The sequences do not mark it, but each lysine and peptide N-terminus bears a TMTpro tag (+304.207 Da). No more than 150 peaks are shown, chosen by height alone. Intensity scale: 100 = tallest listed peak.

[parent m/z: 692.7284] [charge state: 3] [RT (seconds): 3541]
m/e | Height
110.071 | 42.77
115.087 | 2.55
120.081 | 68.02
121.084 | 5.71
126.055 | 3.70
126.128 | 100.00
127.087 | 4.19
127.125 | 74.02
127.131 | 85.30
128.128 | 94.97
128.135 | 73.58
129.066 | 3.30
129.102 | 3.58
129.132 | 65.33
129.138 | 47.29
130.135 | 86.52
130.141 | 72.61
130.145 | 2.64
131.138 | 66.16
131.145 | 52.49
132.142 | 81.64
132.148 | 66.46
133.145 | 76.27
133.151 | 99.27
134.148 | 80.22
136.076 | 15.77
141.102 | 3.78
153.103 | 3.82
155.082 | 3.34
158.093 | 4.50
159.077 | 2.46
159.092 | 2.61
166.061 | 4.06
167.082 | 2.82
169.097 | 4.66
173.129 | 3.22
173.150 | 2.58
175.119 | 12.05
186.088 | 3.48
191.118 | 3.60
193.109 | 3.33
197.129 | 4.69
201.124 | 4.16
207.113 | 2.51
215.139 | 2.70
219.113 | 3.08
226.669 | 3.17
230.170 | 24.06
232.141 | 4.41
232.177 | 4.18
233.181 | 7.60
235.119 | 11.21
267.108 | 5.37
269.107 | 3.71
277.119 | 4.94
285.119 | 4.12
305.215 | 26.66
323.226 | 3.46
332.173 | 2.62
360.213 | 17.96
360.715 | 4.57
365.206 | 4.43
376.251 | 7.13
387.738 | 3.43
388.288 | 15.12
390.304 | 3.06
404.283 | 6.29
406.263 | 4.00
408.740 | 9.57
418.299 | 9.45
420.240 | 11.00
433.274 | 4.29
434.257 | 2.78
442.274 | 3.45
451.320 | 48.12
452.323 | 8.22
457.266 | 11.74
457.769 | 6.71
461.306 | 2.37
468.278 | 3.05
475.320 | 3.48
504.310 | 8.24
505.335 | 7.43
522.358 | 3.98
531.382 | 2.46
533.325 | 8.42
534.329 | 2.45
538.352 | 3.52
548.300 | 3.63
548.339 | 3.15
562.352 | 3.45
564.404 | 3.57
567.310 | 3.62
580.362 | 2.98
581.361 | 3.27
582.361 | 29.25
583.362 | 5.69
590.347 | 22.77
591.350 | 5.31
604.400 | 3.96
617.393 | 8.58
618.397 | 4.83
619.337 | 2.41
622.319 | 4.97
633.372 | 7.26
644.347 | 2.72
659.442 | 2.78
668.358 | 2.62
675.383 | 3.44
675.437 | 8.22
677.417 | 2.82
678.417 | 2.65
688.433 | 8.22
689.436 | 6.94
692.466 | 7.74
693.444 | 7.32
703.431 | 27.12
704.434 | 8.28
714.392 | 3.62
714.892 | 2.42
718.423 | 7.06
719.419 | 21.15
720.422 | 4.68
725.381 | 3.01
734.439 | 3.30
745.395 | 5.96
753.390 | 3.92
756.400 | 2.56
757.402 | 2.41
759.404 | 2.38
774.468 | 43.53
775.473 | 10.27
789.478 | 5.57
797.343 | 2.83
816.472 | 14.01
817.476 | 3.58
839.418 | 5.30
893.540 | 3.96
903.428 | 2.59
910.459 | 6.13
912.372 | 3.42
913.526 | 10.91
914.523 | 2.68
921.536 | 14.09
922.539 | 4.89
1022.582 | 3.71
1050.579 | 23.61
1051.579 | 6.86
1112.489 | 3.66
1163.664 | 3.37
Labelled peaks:
451.32 y1
582.36 y2
719.42 y3
360.21 y3++
816.47 y4
408.74 y4++
913.53 y5
457.27 y5++
420.24 b1
533.33 b2
590.35 b3
703.43 b4
774.47 b5
921.54 b6
1050.58 b7
1163.66 b8
505.34 a2
562.35 a3
675.44 a4
893.54 a6
1022.58 a7
191.12 int(AF-CO)
219.11 int(AF)
235.12 int(PH)
269.11 int(HM)
277.12 int(FE)
332.17 int(PPH)
110.07 H immonium
120.08 F immonium
305.22 cleaved tag
126.13 reporter ion
127.13 reporter ion
127.13 reporter ion
128.13 reporter ion
128.14 reporter ion
129.13 reporter ion
129.14 reporter ion
130.14 reporter ion
130.14 reporter ion
130.15 reporter ion
131.14 reporter ion
131.15 reporter ion
132.14 reporter ion
132.15 reporter ion
133.15 reporter ion
133.15 reporter ion
134.15 reporter ion
121.08 F immonium isotope
360.72 y3++ isotope
452.32 y1 isotope
457.77 y5++ isotope
534.33 b2 isotope
583.36 y2 isotope
591.35 b3 isotope
704.43 b4 isotope
720.42 y3 isotope
775.47 b5 isotope
817.48 y4 isotope
914.52 y5 isotope
922.54 b6 isotope
1051.58 b7 isotope
Best match: DLGLAFEIPPHMK - near certain
Explained intensity: 81%
Backbone bonds with an ion: 12 of 12
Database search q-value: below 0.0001
Protein match: ATP-dependent RNA helicase DDX1 (DDX1, Q92499)
Protein positions: 211-223
Protein's organism: Homo sapiens

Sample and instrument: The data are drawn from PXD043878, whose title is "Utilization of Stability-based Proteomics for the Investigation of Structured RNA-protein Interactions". Species sampled: Homo sapiens. Sample details: strain: LNCaP; material: nuclear lysate. Enzyme: trypsin. MS/MS on Orbitrap Exploris 480, fragmentation by HCD.